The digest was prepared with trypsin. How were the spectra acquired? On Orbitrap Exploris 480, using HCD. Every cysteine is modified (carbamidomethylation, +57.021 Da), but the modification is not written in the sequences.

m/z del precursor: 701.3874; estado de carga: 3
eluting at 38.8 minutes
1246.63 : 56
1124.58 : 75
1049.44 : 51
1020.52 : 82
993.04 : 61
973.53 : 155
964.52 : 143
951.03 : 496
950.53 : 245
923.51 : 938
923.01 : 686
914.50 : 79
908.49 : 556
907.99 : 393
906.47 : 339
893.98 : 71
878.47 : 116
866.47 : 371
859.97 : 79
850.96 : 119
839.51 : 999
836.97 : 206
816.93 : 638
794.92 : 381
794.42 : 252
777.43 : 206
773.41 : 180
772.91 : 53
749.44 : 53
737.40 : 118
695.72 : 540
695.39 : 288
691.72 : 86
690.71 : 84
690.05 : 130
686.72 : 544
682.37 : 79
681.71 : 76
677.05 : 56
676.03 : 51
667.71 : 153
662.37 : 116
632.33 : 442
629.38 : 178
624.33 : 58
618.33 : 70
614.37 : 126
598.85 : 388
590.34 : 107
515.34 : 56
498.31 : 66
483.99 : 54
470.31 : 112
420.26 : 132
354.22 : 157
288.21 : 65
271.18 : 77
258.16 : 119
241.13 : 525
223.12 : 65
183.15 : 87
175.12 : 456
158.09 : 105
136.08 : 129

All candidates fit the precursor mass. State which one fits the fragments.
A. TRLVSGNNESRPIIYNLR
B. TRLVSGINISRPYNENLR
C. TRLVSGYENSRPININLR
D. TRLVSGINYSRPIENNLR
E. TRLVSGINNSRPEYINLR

Best fit: C
Matched b and y ions per candidate: 12 for A, 12 for B, 23 for C, 12 for D and 14 for E.

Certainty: almost certain
Ions assigned: y1 (175.12), y2 (288.21), y4 (515.34), y5 (629.38), y7 (839.51), y7++ (420.26), y10++ (598.85), y13++ (773.41), y14++ (816.93), y15++ (866.47), y16++ (923.01), y17+++ (667.71), b2 (258.16), b4 (470.31), b6 (614.37), b7 (777.43), b8 (906.47), b9 (1020.52), b11++ (632.33), b13++ (737.40), b14++ (794.42), b15++ (850.96), b16++ (907.99), b17++ (964.52), y1-NH3 (158.09), y2-NH3 (271.18), y10-NH3++ (590.34), y16-NH3++ (914.50), b2-NH3 (241.13), b3-NH3 (354.22), b11-NH3 (1246.63), a7 (749.44), a8 (878.47), precursor-H2O+++ (695.39), precursor-NH3+++ (695.72), Imm-Y (136.08), b14++ M+1 (794.92), b16++ M+1 (908.49), y16++ M+1 (923.51)